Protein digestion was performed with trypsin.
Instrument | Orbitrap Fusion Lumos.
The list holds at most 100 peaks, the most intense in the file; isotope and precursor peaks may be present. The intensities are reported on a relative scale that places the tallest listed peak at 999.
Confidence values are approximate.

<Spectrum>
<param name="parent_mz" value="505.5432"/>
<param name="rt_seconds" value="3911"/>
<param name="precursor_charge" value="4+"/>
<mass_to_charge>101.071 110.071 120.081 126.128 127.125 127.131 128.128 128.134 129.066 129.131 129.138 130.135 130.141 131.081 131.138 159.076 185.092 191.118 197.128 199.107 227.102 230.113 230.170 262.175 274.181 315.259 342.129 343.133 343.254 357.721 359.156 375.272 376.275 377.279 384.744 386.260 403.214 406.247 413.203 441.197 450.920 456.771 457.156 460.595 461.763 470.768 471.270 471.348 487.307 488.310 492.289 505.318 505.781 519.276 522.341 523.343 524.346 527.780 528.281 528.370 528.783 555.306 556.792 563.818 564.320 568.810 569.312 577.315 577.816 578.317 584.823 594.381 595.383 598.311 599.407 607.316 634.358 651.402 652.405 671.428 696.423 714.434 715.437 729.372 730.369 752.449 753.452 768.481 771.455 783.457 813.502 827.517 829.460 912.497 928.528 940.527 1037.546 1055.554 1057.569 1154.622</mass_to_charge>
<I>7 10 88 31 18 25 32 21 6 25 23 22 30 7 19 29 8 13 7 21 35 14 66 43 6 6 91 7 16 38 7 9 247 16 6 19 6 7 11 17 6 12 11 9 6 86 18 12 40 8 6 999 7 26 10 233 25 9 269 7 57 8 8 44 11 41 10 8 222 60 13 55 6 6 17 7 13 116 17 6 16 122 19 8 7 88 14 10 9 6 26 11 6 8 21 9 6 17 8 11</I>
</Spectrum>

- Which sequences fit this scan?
  LK[TMT6plex]GADPEDVITGAFK[TMT6plex]
Estimated confidence: confident
Also possible: n/a

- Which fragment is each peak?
  * 101.071 = int(GA-CO)
* 120.081 = Imm-F
* 126.128 = tag reporter
* 127.125 = tag reporter
* 127.131 = tag reporter
* 128.128 = tag reporter
* 128.134 = tag reporter
* 129.066 = int(GA)
* 129.131 = tag reporter
* 129.138 = tag reporter
* 130.135 = tag reporter
* 130.141 = tag reporter
* 131.081 = int(TG-CO)
* 131.138 = tag reporter
* 159.076 = int(TG)
* 199.107 = int(PE-CO)
* 227.102 = int(PE)
* 230.113 = int(TGA)
* 230.170 = tag ion
* 262.175 = y2(2+)
* 342.129 = int(DPE)
* 343.133 = int(DPE) M+1
* 357.721 = b5(2+)
* 376.275 = y1
* 377.279 = y1 M+1
* 406.247 = b6(2+)
* 441.197 = int(PEDV)
* 457.156 = int(DPED)
* 461.763 = b7-H2O(2+)
* 470.768 = b7(2+)
* 471.270 = b7(2+) M+1
* 471.348 = b2
* 519.276 = b8-H2O(2+)
* 523.343 = y2
* 524.346 = y2 M+1
* 528.281 = b8(2+)
* 528.370 = b3
* 528.783 = b8(2+) M+1
* 568.810 = b9-H2O(2+)
* 569.312 = b9-H2O(2+) M+1
* 577.816 = b9(2+)
* 578.317 = b9(2+) M+1
* 594.381 = y3
* 595.383 = y3 M+1
* 599.407 = b4
* 634.358 = b10(2+)
* 651.402 = y4
* 652.405 = y4 M+1
* 696.423 = b5-H2O
* 714.434 = b5
* 715.437 = b5 M+1
* 752.449 = y5
* 753.452 = y5 M+1
* 940.527 = b7
* 1037.546 = b8-H2O
* 1055.554 = b8
* 1154.622 = b9

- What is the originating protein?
  Myosin regulatory light chain 11 (Myl11, P97457), residues 91 to 105; it is shared, with other genes numbering 1.

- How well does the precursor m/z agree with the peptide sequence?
  Error -0.8 ppm vs. calculated m/z 505.5436.